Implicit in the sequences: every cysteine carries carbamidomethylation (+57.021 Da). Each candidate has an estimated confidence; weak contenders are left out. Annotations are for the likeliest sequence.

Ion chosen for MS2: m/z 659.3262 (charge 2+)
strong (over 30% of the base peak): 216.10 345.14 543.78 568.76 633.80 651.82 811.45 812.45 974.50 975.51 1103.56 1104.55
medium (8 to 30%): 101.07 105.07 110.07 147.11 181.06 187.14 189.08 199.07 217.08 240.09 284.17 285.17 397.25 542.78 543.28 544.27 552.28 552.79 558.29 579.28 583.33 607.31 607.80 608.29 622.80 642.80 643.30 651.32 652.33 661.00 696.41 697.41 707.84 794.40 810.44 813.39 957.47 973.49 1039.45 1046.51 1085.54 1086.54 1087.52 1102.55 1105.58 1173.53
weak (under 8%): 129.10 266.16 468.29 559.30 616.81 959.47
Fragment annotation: 147.11 (y1 +K) | 284.17 (y2 +H) | 397.25 (y3 +L) | 468.29 (y4 +A) | 583.33 (y5 +N[+0.9840]) | 696.41 (y6 +L) | 974.50 (y8 +YD) | 1102.55 (y9 +Q) | 216.10 (b2 +SQ) | 129.10 (y1-H2O) | 266.16 (y2-H2O) | 794.40 (y7-NH3) | 957.47 (y8-NH3) | 1085.54 (y9-NH3) | 542.78 (y9-H2O^2) | 199.07 (b2-NH3) | 101.07 (immonium Q) | 110.07 (immonium H)
Putative peptide: SQQYDLN[+0.9840]ALHK
Conf.: 50%
Runners-up: SQQ[+0.9840]YDLNALHK (prob. 45%)
Precursor neutral mass: 1316.638 Da

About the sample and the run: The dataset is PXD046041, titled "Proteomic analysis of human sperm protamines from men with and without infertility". Taxon: Homo sapiens. Experimental condition: material: sperm; extract: acid-extracted protamines, gel bands of protamine 1 and 2. Digestion was done with trypsin. These spectra were measured on Orbitrap Fusion Lumos.